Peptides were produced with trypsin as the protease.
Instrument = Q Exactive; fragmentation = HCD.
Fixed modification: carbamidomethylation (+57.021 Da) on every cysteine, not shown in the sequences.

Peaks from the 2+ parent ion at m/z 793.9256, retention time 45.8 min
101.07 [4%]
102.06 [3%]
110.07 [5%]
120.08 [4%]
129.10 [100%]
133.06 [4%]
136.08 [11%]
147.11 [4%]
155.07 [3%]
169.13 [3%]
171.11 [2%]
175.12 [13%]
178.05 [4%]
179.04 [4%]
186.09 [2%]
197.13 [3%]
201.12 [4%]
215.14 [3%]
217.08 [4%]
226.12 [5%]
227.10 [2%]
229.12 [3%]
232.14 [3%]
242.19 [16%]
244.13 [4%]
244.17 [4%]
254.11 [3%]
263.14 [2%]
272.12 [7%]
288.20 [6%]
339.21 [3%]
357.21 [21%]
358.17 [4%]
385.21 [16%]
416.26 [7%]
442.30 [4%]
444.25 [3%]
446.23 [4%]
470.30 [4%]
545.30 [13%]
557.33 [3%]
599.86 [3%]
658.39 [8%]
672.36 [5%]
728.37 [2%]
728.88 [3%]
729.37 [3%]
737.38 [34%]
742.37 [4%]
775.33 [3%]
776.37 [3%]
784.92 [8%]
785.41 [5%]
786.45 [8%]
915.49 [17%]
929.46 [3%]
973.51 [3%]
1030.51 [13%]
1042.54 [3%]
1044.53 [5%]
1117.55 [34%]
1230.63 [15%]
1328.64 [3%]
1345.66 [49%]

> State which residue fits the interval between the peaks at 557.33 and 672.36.
Subtraction gives 115.03, which matches the residue mass of aspartate (D) (115.03).

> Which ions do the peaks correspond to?
175.12	y1 +R
288.20	y2 +L
416.26	y3 +Q
545.30	y4 +E
658.39	y5 +I
786.45	y6 +Q
915.49	y7 +E
1030.51	y8 +D
1117.55	y9 +S
1230.63	y10 +L
1345.66	y11 +D
737.38	y12 2+ +K
242.19	b2 +IK
357.21	b3 +D
470.30	b4 +L
557.33	b5 +S
672.36	b6 +D
929.46	b8 +EQ
1042.54	b9 +I
1328.64	y11-NH3
728.37	y12-H2O 2+
339.21	b3-H2O
442.30	a4
784.92	parent-H2O 2+
785.41	parent-NH3 2+
201.12	internal LS
229.12	internal DL
244.13	internal KD
444.25	internal KDLS
101.07	immonium Q
102.06	immonium E
728.88	y12-H2O 2+ isotope

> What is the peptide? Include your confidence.
IKDLSDEQIEQLR
Reliability: secure
Alternatives: none close